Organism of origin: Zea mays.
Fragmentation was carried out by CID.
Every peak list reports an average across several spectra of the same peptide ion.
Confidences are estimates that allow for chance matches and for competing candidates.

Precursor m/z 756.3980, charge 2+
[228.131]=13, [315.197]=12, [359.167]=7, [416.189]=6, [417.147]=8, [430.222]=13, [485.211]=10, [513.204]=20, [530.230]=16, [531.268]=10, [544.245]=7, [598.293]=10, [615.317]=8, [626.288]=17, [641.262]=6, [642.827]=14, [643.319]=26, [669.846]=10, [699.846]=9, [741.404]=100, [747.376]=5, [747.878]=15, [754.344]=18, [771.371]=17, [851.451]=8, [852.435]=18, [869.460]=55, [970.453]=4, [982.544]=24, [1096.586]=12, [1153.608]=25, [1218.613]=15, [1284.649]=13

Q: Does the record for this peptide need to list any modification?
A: None to report.

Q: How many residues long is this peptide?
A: Length: 14 residues.

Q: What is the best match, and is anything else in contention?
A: INMGNIQPLTDPAK [0.99]

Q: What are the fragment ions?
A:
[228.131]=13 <b(2)>, [315.197]=12 <y(3)>, [359.167]=7 <b(3)>, [416.189]=6 <b(4)>, [417.147]=8 <internal-NMGN>, [430.222]=13 <y(4)>, [485.211]=10 <none>, [513.204]=20 <b(5)-NH3>, [530.230]=16 <b(5)>, [531.268]=10 <y(5)>, [544.245]=7 <none>, [598.293]=10 <none>, [615.317]=8 <a(6)>, [626.288]=17 <b(6)-NH3>, [641.262]=6 <none>, [642.827]=14 <y(12)++>, [643.319]=26 <b(6)>, [669.846]=10 <none>, [699.846]=9 <y(13)++>, [741.404]=100 <y(7)>, [747.376]=5 <precursor-H2O++>, [747.878]=15 <precursor-NH3++>, [754.344]=18 <b(7)-NH3>, [771.371]=17 <b(7)>, [851.451]=8 <y(8)-H2O>, [852.435]=18 <y(8)-NH3>, [869.460]=55 <y(8)>, [970.453]=4 <none>, [982.544]=24 <y(9)>, [1096.586]=12 <y(10)>, [1153.608]=25 <y(11)>, [1218.613]=15 <none>, [1284.649]=13 <y(12)>

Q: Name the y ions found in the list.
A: y3, y4, y5, y7, y8, y9, y10, y11, y12 and y13.

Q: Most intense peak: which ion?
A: m/z 741.404 is y(7): the last 7 residues (PLTDPAK), charge 1+.

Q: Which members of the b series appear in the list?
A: b2, b3, b4, b5, b6 and b7.

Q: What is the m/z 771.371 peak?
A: m/z 771.371 is assigned as b(7), that is, the first 7 residues (INMGNIQ), charge 1+.